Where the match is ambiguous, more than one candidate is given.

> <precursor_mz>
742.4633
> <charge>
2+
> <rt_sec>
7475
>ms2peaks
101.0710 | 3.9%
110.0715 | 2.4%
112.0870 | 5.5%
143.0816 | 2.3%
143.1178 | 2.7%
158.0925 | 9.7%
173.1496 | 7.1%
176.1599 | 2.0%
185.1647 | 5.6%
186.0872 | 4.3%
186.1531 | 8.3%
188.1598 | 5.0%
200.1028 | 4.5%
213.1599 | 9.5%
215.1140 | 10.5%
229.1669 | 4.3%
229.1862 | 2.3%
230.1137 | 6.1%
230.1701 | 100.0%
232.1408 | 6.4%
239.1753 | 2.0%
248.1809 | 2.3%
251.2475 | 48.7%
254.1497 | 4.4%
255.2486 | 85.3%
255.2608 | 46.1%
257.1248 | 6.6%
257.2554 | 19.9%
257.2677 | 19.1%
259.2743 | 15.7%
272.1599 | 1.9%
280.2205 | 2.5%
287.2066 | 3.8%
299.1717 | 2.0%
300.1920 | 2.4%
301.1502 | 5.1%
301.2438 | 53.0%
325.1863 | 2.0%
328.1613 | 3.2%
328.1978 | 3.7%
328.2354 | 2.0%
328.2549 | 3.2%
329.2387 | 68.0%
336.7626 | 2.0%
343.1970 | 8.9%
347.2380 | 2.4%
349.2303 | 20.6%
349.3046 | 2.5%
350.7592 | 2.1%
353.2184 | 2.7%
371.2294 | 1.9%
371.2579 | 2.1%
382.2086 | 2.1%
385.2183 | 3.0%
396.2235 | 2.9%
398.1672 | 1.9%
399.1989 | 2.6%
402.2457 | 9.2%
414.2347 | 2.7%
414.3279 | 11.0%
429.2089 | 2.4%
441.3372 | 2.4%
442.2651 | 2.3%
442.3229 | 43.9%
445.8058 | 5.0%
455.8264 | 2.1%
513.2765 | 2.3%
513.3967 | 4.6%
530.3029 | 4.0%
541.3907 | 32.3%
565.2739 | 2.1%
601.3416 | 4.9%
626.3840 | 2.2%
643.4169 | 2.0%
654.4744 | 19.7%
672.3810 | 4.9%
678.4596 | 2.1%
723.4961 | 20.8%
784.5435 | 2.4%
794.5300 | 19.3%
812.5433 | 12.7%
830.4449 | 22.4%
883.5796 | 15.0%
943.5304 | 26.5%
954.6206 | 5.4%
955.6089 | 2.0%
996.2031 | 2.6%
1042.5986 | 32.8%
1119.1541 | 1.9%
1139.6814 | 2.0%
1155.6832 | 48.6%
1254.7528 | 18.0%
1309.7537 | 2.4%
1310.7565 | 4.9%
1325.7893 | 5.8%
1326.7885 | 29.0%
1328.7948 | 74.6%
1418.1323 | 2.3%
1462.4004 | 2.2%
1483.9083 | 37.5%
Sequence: (+229.16)-VIVLSAAAQGIGR
How sure: 0.99
PTMs: a TMT 6/10/11-plex tag on the N-terminus | Molecular formula: C63[13C]4H119N18[15N]O18 | Monoisotopic mass: 1482.9085 Da | Precursor error: +2.4 ppm | Backbone bonds with an ion: 9 of 12 | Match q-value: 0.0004 | Organism: Cyprinodon variegatus
Assignments: 101.0710: Imm-Q, 112.0870: Imm-R-NH3, 143.0816: internal AA, 158.0925: y1-NH3, 185.1647: internal IV-CO, 186.0872: internal QG, 200.1028: internal AQ, 213.1599: internal IV, 215.1140: y2-NH3, 230.1137: internal SAA, 230.1701: cleaved tag, 232.1408: y2, 254.1497: internal LSA-H2O, 257.1248: internal AQG, 272.1599: internal LSA, 299.1717: internal QGI, 300.1920: internal VLS, 301.1502: internal SAAA, 301.2438: a1, 328.1613: internal AAQG, 328.1978: y3-NH3, 329.2387: b1, 343.1970: internal LSAA, 371.2294: internal VLSA, 385.2183: y4-NH3, 402.2457: y4, 414.3279: a2, 442.3229: b2, 513.2765: y5-NH3, 513.3967: a3, 530.3029: y5, 541.3907: b3, 601.3416: y6, 654.4744: b4, 672.3810: y7, 723.4961: b5-H2O, 784.5435: a6, 794.5300: b6-H2O, 812.5433: b6, 830.4449: y9, 883.5796: b7, 943.5304: y10, 954.6206: b8, 1042.5986: y11, 1155.6832: y12, 1483.9083: p

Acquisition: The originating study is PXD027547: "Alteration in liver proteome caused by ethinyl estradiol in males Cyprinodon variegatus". The sample under study is from Cyprinodon variegatus. Liver proteins extracted in urea/thiourea/CHAPS by sonication, acetone precipitated, trypsin digested, TMT10-plex labelled, pooled, high-pH reversed-phase fractionated into 8 fractions; nanoLC (EASY-nLC) ESI-MS/MS on LTQ Orbitrap Elite. Experimental condition: run type: fraction series; material: liver; sex: male; TMT mix: 5 ethinyl estradiol 100 ng/L pools and 5 solvent control (DMSO) pools; time: 7 days exposure. Proteins were proteolysed with trypsin. Run on LTQ Orbitrap Elite.